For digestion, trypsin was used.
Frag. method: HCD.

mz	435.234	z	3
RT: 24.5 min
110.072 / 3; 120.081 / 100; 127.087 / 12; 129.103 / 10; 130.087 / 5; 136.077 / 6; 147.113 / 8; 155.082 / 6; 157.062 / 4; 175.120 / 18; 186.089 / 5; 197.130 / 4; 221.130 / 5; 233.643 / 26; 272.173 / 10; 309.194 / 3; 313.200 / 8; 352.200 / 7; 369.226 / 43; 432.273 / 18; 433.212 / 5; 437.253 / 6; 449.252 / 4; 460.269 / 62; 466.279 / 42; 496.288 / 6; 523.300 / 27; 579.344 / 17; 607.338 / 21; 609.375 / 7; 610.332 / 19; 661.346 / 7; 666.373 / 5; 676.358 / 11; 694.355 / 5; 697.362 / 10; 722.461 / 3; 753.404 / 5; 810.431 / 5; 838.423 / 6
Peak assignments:
175.12 y1
272.17 y2
369.23 y3
466.28 y4
233.64 y4²⁺
523.30 y5
610.33 y6
697.36 y7
313.20 b3
460.27 b4
607.34 b5
838.42 b8
352.20 y3-NH3
449.25 y4-NH3
676.36 b6-H2O
432.27 a4
579.34 a5
810.43 a8
127.09 internal-GP-CO
155.08 internal-GP
120.08 Imm-F
Plausible peptides:
1. RVGFFSSGPPPR, probability 99%
Molecular formula: C60H90N18O15
Cleavages seen: 9 of 11
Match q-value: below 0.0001
Observed mass: 1302.680 Da
Order not fixed by the main ion series: R1-G3